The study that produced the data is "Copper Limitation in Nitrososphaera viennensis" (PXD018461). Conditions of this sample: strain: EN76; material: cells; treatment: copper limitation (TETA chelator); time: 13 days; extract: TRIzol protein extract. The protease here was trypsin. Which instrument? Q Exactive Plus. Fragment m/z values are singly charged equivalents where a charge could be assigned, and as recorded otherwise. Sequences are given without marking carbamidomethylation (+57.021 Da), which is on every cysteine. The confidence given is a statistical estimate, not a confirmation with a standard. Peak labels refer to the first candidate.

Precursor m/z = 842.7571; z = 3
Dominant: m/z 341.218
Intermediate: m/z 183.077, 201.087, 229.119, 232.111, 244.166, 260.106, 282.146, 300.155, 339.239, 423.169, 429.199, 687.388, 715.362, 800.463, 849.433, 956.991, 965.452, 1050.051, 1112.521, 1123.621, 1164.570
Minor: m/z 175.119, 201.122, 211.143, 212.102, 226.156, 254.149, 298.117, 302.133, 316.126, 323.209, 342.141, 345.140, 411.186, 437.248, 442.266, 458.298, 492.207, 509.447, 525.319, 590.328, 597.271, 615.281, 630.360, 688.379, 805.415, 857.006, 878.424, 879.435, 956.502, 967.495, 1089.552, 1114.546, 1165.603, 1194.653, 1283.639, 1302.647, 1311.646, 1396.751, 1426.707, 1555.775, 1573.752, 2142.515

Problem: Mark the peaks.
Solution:
mz,ion
341.22,y3+
965.45,y9+
1112.52,y10+
201.09,b2+
244.17,y2+
429.20,b4+
715.36,y7+
300.16,b3+
229.12,internal VE
339.24,internal PLK
282.15,b3-H2O+
183.08,b2-H2O+
630.36,internal PLKYQ
323.21,y3-H2O+
442.27,y4+
211.14,internal PL
1283.64,b11-H2O+
1573.75,y14+
597.27,b5-H2O+
411.19,b4-H2O+
615.28,b5+
878.42,y8+
956.50,y17++
226.16,y2-H2O+
525.32,internal WPLK
201.12,internal VE-CO

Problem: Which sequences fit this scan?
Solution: EAVEWPLKYQGLFSYSDATPPK (99%)

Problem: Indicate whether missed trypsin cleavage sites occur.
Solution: No cut occurred after K8, so the count is 1.